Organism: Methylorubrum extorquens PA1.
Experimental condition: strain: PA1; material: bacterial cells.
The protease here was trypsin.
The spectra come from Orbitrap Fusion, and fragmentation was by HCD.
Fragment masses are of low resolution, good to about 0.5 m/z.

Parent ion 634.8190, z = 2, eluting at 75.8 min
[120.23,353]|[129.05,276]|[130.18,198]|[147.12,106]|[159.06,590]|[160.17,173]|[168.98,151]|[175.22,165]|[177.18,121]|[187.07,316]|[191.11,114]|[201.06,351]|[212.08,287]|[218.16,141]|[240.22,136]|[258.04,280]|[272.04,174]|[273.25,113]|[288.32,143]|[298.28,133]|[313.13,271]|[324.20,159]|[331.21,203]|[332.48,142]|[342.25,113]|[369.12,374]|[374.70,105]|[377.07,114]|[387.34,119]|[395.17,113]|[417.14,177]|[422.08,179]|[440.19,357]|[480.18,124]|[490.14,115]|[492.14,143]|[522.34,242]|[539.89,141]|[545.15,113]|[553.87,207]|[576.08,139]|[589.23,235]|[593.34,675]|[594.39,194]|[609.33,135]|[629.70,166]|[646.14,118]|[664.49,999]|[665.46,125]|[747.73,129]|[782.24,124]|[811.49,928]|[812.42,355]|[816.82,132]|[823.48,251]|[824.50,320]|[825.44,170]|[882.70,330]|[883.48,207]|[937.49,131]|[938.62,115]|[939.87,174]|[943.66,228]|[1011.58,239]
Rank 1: EGAEAFAASFLR
Estimated confidence: very high
Modified residues: none
Molecular formula: C57H85N15O18
Calculated monoisotopic mass: 1267.6197 Da
Error: +3.0 ppm
Bond coverage: 9 of 11
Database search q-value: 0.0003
Observed mass: 1267.623 Da
Order not shown by the fragments: E1-G2, S9-F10
Ions assigned: y(6) = 664.49, y(7) = 811.49, y(5) = 593.34, a(2) = 159.06, b(4)-H2O = 369.12, b(5)-H2O = 440.19, y(7) isotope = 812.42, imm(F) = 120.23, y(8) = 882.70, b(2) = 187.07, b(3) = 258.04, y(4) = 522.34, y(9) = 1011.58, y(5) isotope = 594.39, y(1) = 175.22, y(2) = 288.32, b(3)-H2O = 240.22, y(6) isotope = 665.46